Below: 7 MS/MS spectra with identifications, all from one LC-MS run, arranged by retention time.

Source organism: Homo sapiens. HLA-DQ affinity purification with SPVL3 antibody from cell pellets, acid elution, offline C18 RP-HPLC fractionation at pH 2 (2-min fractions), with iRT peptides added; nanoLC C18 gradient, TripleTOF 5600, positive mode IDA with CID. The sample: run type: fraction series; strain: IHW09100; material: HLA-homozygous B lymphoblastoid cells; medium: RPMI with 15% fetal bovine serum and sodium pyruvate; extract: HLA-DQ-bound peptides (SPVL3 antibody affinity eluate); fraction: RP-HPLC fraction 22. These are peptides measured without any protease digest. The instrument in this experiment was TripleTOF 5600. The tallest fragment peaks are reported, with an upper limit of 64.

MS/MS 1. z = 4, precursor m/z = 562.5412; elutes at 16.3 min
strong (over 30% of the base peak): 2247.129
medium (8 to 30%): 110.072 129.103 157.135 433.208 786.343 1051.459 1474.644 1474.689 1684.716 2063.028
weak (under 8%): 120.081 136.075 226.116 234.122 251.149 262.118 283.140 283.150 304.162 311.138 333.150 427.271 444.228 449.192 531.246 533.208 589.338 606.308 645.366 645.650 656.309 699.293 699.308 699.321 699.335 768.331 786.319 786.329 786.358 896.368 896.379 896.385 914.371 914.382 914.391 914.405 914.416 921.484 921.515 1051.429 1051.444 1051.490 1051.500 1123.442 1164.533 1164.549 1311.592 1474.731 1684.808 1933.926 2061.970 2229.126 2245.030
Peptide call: ALKNFAKYFLHQSHEERE (99%)
Error: +5.5 ppm
Backbone bonds with an ion: 13 of 17
Precursor neutral mass: 2246.136 Da
Peak annotations: H immonium = 110.072, F immonium = 120.081, Y immonium = 136.075, a2 = 157.135, y2 = 304.162, b4 = 427.271, y3 = 433.208, y7-NH3++ = 449.192, b6 = 645.366, y15+++ = 645.650, y10++ = 656.309, y5 = 699.308, y6-H2O = 768.331, y6 = 786.343, y7-H2O = 896.385, y7 = 914.391, y8 = 1051.459, y9 = 1164.533, y10 = 1311.592, y11 = 1474.689, y16 = 2063.028, precursor = 2247.129

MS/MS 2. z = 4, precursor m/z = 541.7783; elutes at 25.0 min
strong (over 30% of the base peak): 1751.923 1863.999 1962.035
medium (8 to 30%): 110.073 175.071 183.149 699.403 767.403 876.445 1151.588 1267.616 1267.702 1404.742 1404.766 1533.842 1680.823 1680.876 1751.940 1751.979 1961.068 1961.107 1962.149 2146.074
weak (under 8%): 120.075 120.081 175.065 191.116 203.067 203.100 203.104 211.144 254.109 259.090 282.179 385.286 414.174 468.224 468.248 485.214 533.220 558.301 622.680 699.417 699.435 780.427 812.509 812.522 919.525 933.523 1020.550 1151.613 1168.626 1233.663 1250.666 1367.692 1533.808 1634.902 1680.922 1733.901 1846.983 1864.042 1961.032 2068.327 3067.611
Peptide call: DSPLAFEHVMTRGVRPPAPS (99%)
Error: -2.5 ppm
Backbone bonds with an ion: 10 of 19
Precursor neutral mass: 2163.084 Da
Peak annotations: H immonium = 110.073, F immonium = 120.081, a2 = 175.071, PL-CO internal = 183.149, b2 = 203.067, y2 = 203.104, PL internal = 211.144, PLA internal = 282.179, FEH internal = 414.174, y5 = 468.248, AFEH internal = 485.214, PLAFE internal = 558.301, y14++ = 767.403, y8 = 780.427, y16++ = 876.445, y9-NH3 = 919.525, y10-NH3 = 1020.550, y11-NH3 = 1151.588, y11 = 1168.626, y12-NH3 = 1250.666, y12 = 1267.702, y13 = 1404.742, y14 = 1533.808, y15 = 1680.876, y16-H2O = 1733.901, y16 = 1751.923, y17-H2O = 1846.983, b18 = 1962.035

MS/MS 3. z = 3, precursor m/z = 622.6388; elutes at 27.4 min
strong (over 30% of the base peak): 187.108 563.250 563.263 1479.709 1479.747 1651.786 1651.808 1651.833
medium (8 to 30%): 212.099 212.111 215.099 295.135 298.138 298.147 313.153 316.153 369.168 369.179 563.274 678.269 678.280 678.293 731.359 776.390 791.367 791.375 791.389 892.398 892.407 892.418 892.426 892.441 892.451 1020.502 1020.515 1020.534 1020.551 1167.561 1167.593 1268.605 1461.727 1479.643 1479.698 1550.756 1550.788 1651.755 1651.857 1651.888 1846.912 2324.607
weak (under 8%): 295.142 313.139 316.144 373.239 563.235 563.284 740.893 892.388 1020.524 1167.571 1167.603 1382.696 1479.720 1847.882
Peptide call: DVTAPNTFKTLDSWRD (99%)
Error: -0.5 ppm
Backbone bonds with an ion: 11 of 15
Precursor neutral mass: 1864.895 Da
Peak annotations: a2 = 187.108, b2 = 215.099, PNT-H2O internal = 295.142, b3-H2O = 298.138, PNT internal = 313.153, b3 = 316.153, b4-H2O = 369.179, y4 = 563.263, y5 = 678.280, y12-H2O++ = 731.359, y6 = 791.367, y7 = 892.418, y8 = 1020.515, y9 = 1167.571, y10 = 1268.605, y11 = 1382.696, y12-H2O = 1461.727, y12 = 1479.720, y13 = 1550.756, y14 = 1651.808

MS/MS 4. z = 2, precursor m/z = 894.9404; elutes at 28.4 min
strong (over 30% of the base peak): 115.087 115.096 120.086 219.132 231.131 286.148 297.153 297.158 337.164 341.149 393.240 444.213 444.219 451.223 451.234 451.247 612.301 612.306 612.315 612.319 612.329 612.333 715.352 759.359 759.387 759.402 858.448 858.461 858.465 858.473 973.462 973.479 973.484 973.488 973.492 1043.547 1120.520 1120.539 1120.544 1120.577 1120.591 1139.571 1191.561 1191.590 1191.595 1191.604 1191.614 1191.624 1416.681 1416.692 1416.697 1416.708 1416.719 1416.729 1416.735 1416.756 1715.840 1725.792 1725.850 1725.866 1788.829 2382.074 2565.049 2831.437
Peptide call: VGSEPQAFDVFPENPR (90%)
Error: +10.3 ppm
Backbone bonds with an ion: 7 of 15
Precursor neutral mass: 1787.866 Da
Peak annotations: y5 = 612.306, y6 = 759.387, y7 = 858.448, y8 = 973.479, y9 = 1120.544, y10 = 1191.590, y12 = 1416.692

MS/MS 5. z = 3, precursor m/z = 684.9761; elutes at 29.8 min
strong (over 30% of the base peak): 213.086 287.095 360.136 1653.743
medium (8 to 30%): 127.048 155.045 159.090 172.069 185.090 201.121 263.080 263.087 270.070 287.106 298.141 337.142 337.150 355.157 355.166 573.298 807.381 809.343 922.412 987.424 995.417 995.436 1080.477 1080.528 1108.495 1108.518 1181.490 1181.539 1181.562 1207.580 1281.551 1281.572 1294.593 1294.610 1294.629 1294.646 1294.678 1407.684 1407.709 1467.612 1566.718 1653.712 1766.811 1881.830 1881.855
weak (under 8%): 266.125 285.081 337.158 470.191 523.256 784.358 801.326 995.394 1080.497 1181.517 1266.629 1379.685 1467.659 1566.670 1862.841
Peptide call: GNDLSVWDYAHQHGIPDE (90%)
Error: +4.4 ppm
Backbone bonds with an ion: 8 of 17
Precursor neutral mass: 2051.906 Da
Peak annotations: b2-NH3 = 155.045, W immonium = 159.090, b2 = 172.069, y2 = 263.087, b3-NH3 = 270.070, b3 = 287.095, AHQ internal = 337.158, y3 = 360.136, b5-NH3 = 470.191, y11 = 1281.551, y12 = 1467.612, y13 = 1566.718, y14 = 1653.743, y15 = 1766.811, y16 = 1881.830

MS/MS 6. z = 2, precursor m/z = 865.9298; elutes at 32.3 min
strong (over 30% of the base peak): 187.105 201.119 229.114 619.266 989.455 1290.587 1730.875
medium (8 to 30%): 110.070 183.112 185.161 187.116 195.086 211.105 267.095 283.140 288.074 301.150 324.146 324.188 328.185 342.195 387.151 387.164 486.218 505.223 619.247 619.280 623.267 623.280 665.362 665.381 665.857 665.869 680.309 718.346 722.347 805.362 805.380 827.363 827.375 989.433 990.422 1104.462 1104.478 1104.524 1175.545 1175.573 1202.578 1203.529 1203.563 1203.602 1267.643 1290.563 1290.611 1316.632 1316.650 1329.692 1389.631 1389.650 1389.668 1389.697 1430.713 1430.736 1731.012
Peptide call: EVIVDGDVVHGFYNPA (99%)
Error: +8.0 ppm
Backbone bonds with an ion: 8 of 15
Precursor neutral mass: 1729.845 Da
Peak annotations: H immonium = 110.070, y2 = 187.105, a2 = 201.119, b2-H2O = 211.105, b2 = 229.114, y3-H2O = 283.140, y3 = 301.150, b3-H2O = 324.188, IVD internal = 328.185, b3 = 342.195, VDGD internal = 387.151, HGFY internal = 505.223, y7 = 805.362, y11 = 1175.545, b12 = 1267.643, y12 = 1290.563, y13 = 1389.650, b13 = 1430.713

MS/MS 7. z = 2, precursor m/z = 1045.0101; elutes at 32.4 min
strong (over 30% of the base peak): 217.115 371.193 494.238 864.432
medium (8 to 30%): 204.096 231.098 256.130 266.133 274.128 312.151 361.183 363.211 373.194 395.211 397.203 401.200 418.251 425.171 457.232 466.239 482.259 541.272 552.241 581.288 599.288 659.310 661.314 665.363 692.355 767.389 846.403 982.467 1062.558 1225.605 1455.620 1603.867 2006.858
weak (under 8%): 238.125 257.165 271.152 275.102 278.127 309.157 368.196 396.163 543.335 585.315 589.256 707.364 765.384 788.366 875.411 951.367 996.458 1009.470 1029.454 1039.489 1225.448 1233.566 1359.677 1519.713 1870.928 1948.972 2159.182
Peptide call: ETVAVNSYYPTPPAPMPGPT (90%)
Error: +8.7 ppm
Backbone bonds with an ion: 9 of 19
Precursor neutral mass: 2088.006 Da
Peak annotations: y2 = 217.115, b2 = 231.098, y3-H2O = 256.130, b3-H2O = 312.151, y4 = 371.193, b4 = 401.200, b5-H2O = 482.259, PPAPM internal = 494.238, y6-H2O = 581.288, y6 = 599.288, y8 = 767.389, b8-H2O = 846.403, b8 = 864.432, b9-H2O = 1009.470, y11 = 1062.558, b11 = 1225.605